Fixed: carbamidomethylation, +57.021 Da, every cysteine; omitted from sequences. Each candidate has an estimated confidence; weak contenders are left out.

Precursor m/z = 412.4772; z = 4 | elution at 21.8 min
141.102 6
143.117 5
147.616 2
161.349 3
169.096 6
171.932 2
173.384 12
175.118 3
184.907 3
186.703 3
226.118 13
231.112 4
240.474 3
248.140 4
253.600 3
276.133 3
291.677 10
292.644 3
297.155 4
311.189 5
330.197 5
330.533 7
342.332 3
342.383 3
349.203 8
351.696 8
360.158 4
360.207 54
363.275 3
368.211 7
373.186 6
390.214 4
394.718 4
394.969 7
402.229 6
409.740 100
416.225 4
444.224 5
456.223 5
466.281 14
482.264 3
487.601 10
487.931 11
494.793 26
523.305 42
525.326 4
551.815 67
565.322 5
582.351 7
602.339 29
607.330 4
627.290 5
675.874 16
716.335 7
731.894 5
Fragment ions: 175.118 = y1 | 525.326 = y4 | 582.351 = y5 | 291.677 = y5^2 | 360.207 = y6^2 | 240.474 = y6^3 | 409.740 = y7^2 | 466.281 = y8^2 | 311.189 = y8^3 | 494.793 = y9^2 | 330.197 = y9^3 | 523.305 = y10^2 | 349.203 = y10^3 | 551.815 = y11^2 | 368.211 = y11^3 | 602.339 = y12^2 | 675.874 = y13^2 | 394.718 = y15^4 | 169.096 = b2 | 297.155 = b3 | 444.224 = b4 | 716.335 = b8 | 565.322 = y5-NH3 | 351.696 = y6-NH3^2 | 141.102 = a2 | 226.118 = internal-PQ | 248.140 = internal-QF-CO | 276.133 = internal-QF | 373.186 = internal-PQF | 394.969 = y15^4 13C
Best hit: APQFTGGGIVHGPRPR
Chance of being right: 0.99
Bond coverage: 13 of 15 | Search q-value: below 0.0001 | Observed mass: 1645.880 Da | Order not fixed by the main ion series: P13-P15

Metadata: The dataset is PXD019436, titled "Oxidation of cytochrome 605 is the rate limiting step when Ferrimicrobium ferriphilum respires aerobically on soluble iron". The sample analysed here came from Ferrimicrobium acidiphilum DSM 19497. Conditions of this sample: strain: DSM 19497; material: cells. Digest: trypsin. For these measurements the instrument was Orbitrap Fusion and fragmentation was done by HCD.